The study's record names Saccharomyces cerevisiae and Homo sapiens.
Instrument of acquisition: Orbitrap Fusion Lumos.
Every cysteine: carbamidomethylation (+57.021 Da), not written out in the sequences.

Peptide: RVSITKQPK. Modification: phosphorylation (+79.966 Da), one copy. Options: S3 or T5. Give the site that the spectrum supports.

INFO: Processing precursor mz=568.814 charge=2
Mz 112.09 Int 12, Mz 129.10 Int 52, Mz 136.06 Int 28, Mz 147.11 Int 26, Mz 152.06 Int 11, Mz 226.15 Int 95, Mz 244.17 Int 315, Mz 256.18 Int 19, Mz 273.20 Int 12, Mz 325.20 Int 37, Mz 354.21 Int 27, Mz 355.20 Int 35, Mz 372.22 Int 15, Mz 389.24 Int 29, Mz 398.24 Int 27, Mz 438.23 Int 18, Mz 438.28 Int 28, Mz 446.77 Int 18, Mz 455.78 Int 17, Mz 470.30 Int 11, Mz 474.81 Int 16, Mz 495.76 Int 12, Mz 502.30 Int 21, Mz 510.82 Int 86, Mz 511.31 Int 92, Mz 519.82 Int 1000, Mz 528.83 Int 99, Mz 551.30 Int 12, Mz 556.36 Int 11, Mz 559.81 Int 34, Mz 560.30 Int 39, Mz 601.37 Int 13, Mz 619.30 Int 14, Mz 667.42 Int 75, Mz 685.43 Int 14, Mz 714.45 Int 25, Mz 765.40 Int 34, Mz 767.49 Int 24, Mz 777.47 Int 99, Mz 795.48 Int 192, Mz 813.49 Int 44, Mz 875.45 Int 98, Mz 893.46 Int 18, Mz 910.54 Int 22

With the modification on S3 there is a fit to y5 at 601.37 and y6 at 714.45; with it on T5 there is not. Modification site S3, peptide RVS(ph)ITKQPK.

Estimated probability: 0.99
Peaks accounted for: y1 (147.11) | y2 (244.17) | y3 (372.22) | y5 (601.37) | y6 (714.45) | b2 (256.18) | b6 (765.40) | b7 (893.46) | b8^2 (495.76) | y1-H2O (129.10) | y2-H2O (226.15) | y3-H2O (354.21) | y3-NH3 (355.20) | b3-H3PO4 (325.20) | b4-H3PO4 (438.28) | b5-H2O (619.30) | b6-H3PO4 (667.42) | b7-H3PO4 (795.48) | b7-H2O (875.45) | b7-H3PO4^2 (398.24) | b7-H2O^2 (438.23) | b8-H3PO4^2 (446.77) | p-H3PO4^2 (519.82) | p-H2O^2 (559.81) | p-NH3^2 (560.30) | imm. R-NH3 (112.09)